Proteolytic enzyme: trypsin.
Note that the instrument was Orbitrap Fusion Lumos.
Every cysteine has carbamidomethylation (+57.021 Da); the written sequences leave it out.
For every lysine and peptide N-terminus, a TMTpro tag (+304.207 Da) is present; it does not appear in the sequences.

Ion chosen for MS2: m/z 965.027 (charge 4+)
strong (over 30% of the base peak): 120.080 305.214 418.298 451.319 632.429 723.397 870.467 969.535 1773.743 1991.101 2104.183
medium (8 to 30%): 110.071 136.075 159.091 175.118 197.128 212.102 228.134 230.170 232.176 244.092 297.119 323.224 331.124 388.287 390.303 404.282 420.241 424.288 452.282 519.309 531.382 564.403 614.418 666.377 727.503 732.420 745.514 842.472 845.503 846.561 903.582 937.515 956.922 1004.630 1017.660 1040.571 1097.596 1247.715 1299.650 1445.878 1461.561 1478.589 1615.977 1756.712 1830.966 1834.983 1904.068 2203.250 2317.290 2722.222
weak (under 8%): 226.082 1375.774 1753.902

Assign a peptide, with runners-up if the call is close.
DVFGFVAGSDQLNVISCQGLSQGRPGISLVK
Conf.: 0.98
Also possible: nothing close

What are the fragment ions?
y1 = 451.319 | y7 = 1017.660 | y11 = 1445.878 | y13 = 1615.977 | y15 = 1904.068 | y16 = 1991.101 | y17 = 2104.183 | y18 = 2203.250 | y19 = 2317.290 | b1 = 420.241 | b2 = 519.309 | b3 = 666.377 | b4 = 723.397 | b5 = 870.467 | b6 = 969.535 | b7 = 1040.571 | b8 = 1097.596 | b10 = 1299.650 | b14 = 1753.902 | y5-NH3 = 846.561 | y6-NH3 = 903.582 | a5 = 842.472 | internal LN = 228.134 | internal DQ = 244.092 | internal SDQ = 331.124 | immonium F = 120.080 | whole tag = 305.214